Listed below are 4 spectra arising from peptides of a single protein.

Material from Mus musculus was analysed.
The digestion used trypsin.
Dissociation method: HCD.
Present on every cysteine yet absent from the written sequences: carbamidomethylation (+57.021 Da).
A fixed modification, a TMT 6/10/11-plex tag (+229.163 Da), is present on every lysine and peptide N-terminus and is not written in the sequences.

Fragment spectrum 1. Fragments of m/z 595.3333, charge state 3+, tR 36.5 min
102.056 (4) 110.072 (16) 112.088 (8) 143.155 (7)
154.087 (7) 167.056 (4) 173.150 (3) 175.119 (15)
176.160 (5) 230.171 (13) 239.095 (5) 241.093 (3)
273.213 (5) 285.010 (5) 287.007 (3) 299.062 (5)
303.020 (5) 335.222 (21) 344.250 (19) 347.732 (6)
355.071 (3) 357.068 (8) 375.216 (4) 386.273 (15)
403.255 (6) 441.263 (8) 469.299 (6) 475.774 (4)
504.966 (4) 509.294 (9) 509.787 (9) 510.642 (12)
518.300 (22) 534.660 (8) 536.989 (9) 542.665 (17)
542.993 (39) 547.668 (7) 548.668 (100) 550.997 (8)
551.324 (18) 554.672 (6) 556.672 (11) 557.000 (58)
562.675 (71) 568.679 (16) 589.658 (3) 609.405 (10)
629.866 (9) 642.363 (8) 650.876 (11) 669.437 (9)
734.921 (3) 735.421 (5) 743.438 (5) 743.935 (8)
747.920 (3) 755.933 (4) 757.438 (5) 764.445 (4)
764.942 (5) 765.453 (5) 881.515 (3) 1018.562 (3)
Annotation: 110.07 -> H immonium; 112.09 -> R-NH3 immonium; 175.12 -> y_1+; 230.17 -> intact tag; 335.22 -> y_3++; 386.27 -> b_1+; 403.26 -> b_5-H3PO4++; 441.26 -> y_5++; 475.77 -> y_6-H3PO4++; 509.29 -> b_7-H3PO4++; 562.68 -> p-H3PO4+++; 589.66 -> p-NH3+++; 650.88 -> y_9-H3PO4++; 669.44 -> y_3+; 881.52 -> y_5+
Possible identities:
1) RPPRS(+79.97)PDHKR - 0.99

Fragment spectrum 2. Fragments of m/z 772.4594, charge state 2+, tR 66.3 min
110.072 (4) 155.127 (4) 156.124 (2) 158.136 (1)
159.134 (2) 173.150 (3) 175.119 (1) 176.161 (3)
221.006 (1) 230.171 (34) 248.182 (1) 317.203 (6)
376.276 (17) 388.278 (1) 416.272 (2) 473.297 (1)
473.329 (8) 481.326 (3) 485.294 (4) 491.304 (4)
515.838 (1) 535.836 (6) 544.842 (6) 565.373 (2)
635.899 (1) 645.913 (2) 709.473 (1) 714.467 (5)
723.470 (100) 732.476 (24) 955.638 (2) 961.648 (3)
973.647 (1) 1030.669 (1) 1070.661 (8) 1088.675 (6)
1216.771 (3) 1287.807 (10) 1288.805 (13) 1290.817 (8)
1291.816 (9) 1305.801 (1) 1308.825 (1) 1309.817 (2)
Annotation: 230.17 -> intact tag; 317.20 -> b_1+; 376.28 -> y_1+; 388.28 -> a_2+; 416.27 -> b_2+; 473.30 -> y_2-H2O+; 481.33 -> y_4++; 485.29 -> b_3-H3PO4+; 491.30 -> y_2+; 515.84 -> y_5-H3PO4++; 535.84 -> b_6-H3PO4++; 565.37 -> y_6-H3PO4++; 723.47 -> p-H3PO4++; 955.64 -> b_5-H3PO4+; 961.65 -> y_4+; 1030.67 -> y_5-H3PO4+; 1070.66 -> b_6-H3PO4+
Possible identities:
1) SVS(+79.97)LKDK - 0.98

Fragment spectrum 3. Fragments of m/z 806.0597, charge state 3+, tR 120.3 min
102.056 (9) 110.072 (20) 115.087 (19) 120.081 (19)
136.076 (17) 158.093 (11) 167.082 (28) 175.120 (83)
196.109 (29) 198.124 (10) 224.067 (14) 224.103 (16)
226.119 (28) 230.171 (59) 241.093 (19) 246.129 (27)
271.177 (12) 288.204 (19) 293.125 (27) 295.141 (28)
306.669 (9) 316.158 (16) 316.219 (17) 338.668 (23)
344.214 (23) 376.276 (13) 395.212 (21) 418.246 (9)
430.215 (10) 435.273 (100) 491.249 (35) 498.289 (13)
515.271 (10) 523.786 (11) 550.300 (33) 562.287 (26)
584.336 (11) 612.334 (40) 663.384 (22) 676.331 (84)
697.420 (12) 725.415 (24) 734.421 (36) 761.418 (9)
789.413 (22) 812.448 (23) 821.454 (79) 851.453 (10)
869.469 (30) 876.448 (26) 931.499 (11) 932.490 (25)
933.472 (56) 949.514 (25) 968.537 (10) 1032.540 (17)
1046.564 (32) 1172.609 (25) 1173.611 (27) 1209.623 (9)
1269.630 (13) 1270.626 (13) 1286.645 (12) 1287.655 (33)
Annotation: 120.08 -> F immonium; 158.09 -> y_1-NH3+; 175.12 -> y_1+; 198.12 -> int PQ-CO; 226.12 -> int PQ; 230.17 -> intact tag; 271.18 -> y_2-NH3+; 288.20 -> y_2+; 316.22 -> a_1+; 344.21 -> b_1+; 418.25 -> y_3-NH3+; 435.27 -> y_3+; 491.25 -> b_2+; 498.29 -> b_3-CH4SO+; 515.27 -> y_9-NH3++; 523.79 -> y_9++; 550.30 -> y_4+; 562.29 -> b_3+; 612.33 -> b_4-CH4SO+; 663.38 -> y_5+; 676.33 -> b_4+; 725.42 -> b_5-CH4SO+; 734.42 -> y_6+; 761.42 -> a_5+; 789.41 -> b_5+; 812.45 -> b_6-CH4SO+; 821.45 -> y_7+; 869.47 -> b_7-CH4SO+; 876.45 -> b_6+; 931.50 -> y_8-H2O+; 932.49 -> y_8-NH3+; 933.47 -> b_7+; 949.51 -> y_8+; 968.54 -> b_8-CH4SO+; 1032.54 -> b_8+; 1046.56 -> y_9+; 1172.61 -> y_11-H3PO4+; 1173.61 -> y_11-H3PO4+ 13C; 1286.65 -> y_12-H3PO4+
Possible identities:
1) NM(+15.99)ANLSGVNGS(+79.97)PQSALDFIR - 0.99

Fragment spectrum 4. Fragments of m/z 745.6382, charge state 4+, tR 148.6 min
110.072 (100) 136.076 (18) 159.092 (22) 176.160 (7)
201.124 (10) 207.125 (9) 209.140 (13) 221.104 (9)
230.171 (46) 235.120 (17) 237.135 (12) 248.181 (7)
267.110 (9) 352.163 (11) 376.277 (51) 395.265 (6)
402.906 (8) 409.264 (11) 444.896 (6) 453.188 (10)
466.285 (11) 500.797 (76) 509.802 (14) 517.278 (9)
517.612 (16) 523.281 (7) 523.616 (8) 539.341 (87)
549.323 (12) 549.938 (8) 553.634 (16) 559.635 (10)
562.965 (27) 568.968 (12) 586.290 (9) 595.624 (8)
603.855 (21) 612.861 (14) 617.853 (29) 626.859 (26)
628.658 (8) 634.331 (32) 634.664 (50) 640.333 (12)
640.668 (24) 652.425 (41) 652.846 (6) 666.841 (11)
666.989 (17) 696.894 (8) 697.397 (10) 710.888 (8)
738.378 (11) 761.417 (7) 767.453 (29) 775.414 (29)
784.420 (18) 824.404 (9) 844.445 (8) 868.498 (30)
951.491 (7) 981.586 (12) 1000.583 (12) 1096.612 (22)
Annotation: 110.07 -> H immonium; 136.08 -> Y immonium; 159.09 -> W immonium; 207.13 -> int PH-CO; 209.14 -> int HV-CO; 230.17 -> intact tag; 235.12 -> int PH; 237.14 -> int HV; 267.11 -> int EH; 352.16 -> int HVD; 376.28 -> y_1+; 409.26 -> b_3++; 444.90 -> b_7+++; 453.19 -> int HWE; 466.29 -> b_4++; 500.80 -> b_5-H3PO4++; 539.34 -> y_2+; 549.32 -> b_6-H3PO4++; 549.94 -> b_9+++; 595.62 -> b_10+++; 617.85 -> b_7-H3PO4++; 652.43 -> y_3+; 666.84 -> b_7++; 666.99 -> b_12+++; 710.89 -> b_8-H3PO4++; 767.45 -> y_4+; 775.41 -> b_9-H3PO4++; 824.40 -> b_9++; 868.50 -> y_5+; 981.59 -> y_6+; 1000.58 -> b_5-H3PO4+; 1096.61 -> y_7+
Possible identities:
1) TKENS(+79.97)PHWEHVDLTDIYK - 0.99

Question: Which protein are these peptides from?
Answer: Glutamate receptor ionotropic, NMDA 2B (Grin2b, Q01097).

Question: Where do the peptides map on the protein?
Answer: NMANLSGVNGSPQSALDFIR (907-926), RPPRSPDHKR (1112-1121), TKENSPHWEHVDLTDIYK (1139-1156), SVSLKDK (1321-1327).

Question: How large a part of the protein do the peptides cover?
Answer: The peptides include 55 of the 1482 residues of the protein (4%).